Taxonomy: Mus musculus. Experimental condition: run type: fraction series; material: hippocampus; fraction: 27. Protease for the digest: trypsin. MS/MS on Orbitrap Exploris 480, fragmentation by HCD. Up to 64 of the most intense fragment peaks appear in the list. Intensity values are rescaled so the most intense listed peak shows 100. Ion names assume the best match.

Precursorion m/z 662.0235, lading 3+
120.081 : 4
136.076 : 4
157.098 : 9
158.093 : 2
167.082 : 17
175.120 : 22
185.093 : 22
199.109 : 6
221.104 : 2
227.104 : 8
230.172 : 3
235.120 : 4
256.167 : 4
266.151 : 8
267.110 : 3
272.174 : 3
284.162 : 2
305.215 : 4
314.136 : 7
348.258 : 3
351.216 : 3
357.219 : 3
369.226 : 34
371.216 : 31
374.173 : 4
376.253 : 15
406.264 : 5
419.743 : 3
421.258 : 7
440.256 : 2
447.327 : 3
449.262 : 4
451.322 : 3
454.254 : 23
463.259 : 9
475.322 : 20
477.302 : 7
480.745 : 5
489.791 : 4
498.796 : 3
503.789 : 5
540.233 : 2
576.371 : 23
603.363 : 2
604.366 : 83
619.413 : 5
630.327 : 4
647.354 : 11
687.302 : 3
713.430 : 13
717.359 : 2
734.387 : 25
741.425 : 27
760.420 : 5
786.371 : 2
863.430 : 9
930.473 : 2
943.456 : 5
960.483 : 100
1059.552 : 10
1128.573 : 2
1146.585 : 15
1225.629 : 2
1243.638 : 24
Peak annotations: 175.12 -> y1 | 421.26 -> y3 | 647.35 -> y5 | 734.39 -> y6 | 863.43 -> y7 | 960.48 -> y8 | 480.75 -> y8^2 | 1059.55 -> y9 | 1146.59 -> y10 | 1243.64 -> y11 | 376.25 -> b1 | 475.32 -> b2 | 604.37 -> b3 | 741.43 -> b4 | 371.22 -> b4^2 | 419.74 -> b5^2 | 463.26 -> b6^2 | 158.09 -> y1-NH3 | 630.33 -> y5-NH3 | 717.36 -> y6-NH3 | 943.46 -> y8-NH3 | 1128.57 -> y10-H2O | 1225.63 -> y11-H2O | 454.25 -> b6-H2O^2 | 503.79 -> b7-H2O^2 | 348.26 -> a1 | 447.33 -> a2 | 576.37 -> a3 | 713.43 -> a4 | 157.10 -> internal-PS-CO | 167.08 -> internal-PS-H2O | 185.09 -> internal-PS | 199.11 -> internal-PE-CO | 227.10 -> internal-PE | 235.12 -> internal-HP | 266.15 -> internal-PSV-H2O | 267.11 -> internal-EH | 284.16 -> internal-PSV | 314.14 -> internal-PES | 374.17 -> internal-PEF | 540.23 -> internal-PESPE | 687.30 -> internal-PESPEF | 120.08 -> F immonium | 305.22 -> tag ion
ID: [TMTpro]-AVEHPSVPESPEFVR
Match confidence: firm
Other contenders: none
Modifications: a TMTpro tag on the N-terminus
Molecular formula: C83[13C]7H139N21[15N]2O27
Calculated monoisotopic mass: 1983.0386 Da
Error: +5.1 ppm
Intensity explained: 86%
Bonds covered: 12 of 14
Protein: StAR-related lipid transfer protein 7, mitochondrial (Stard7, Q8R1R3)
Protein positions: 252-266
Protein's organism: Mus musculus
Neutral mass: 1983.049 Da